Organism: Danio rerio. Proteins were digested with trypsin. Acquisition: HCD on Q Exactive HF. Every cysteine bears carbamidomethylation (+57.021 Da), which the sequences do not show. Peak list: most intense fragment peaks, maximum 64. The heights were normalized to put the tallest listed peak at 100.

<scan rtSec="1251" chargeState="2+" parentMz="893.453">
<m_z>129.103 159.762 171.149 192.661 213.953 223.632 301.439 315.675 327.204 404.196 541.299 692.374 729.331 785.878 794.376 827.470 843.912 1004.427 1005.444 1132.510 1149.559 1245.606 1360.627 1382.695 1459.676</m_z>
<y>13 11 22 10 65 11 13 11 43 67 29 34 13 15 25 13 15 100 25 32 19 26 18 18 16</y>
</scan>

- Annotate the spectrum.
  129.103  y1-H2O+
171.149  a2+
327.204  b3+
404.196  y3+
541.299  b5+
729.331  y6-H2O+
785.878  y13-NH3++
794.376  y13++
843.912  y14++
1004.427  y8+
1132.510  y9+
1245.606  y10+
1360.627  y11+
1382.695  b12+
1459.676  y12+

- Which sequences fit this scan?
  1) VVQVDIKPCSQQPCK (prob. 99%)

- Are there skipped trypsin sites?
  It has none.

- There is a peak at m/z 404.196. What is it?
  The peak at m/z 404.196 is y3+: the last 3 residues (PCK), charge 1+.